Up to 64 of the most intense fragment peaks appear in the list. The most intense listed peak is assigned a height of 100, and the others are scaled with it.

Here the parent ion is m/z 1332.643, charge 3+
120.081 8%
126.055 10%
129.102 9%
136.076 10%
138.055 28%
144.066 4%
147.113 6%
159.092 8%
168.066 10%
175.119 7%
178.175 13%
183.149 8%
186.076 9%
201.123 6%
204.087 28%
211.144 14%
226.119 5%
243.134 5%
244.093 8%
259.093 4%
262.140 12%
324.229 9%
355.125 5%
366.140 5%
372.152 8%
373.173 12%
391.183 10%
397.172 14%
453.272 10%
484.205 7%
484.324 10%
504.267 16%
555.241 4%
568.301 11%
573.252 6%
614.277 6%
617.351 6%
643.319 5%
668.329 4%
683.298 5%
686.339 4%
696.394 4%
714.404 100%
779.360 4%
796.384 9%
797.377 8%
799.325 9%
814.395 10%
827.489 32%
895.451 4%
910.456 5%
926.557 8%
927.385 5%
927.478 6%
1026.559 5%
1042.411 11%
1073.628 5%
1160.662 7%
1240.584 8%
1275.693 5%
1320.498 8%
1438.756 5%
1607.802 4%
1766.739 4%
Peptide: ISIENEQLVVGSC(+57.02)SPPSDSWEQDYDSFVLPLLEDK
Assignment confidence: 0.90
Mods: carbamidomethylation on C13
Elemental formula: C176H267N41O63S
Matched intensity: 66%
Bonds covered: 17 of 34
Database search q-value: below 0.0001
Protein: Twinfilin-1 (Twf1, Q91YR1)
Species: Mus musculus
Order not shown by the fragments: I1-S2, I3-E6, V9-S14, P15-D23
Assignments: 714.404 -> y6; 827.489 -> y7; 504.267 -> y4; 397.172 -> internal-PPSD; 211.144 -> internal-LP; 262.140 -> y2; 373.173 -> y3-H2O; 568.301 -> internal-PLLED; 814.395 -> b7; 136.076 -> immonium Y; 391.183 -> y3; 453.272 -> internal-PLLE; 324.229 -> internal-LPL; 796.384 -> b7-H2O; 129.102 -> y1-H2O; 183.149 -> internal-LP-CO; 159.092 -> immonium W; 1240.584 -> y21^2; 244.093 -> internal-EN; 926.557 -> y8; 797.377 -> b7-NH3; 120.081 -> immonium F; 372.152 -> internal-NEQ; 1160.662 -> y10; 484.205 -> internal-PPSDS; 927.478 -> b8; 147.113 -> y1; 617.351 -> y5; 201.123 -> b2; 1438.756 -> y12; 1275.693 -> y11; 910.456 -> b8-NH3; 243.134 -> internal-IE; 1073.628 -> y9; 686.339 -> b6; 696.394 -> y6-H2O; 668.329 -> b6-H2O

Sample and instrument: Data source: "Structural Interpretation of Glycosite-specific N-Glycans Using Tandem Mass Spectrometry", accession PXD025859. The sample: organism: Mus musculus; material: brain; treatment: untreated; extract: MAX glycopeptide enrichment. The digesting enzyme was trypsin. Spectra were acquired by HCD fragmentation; the instrument was Orbitrap Fusion Lumos.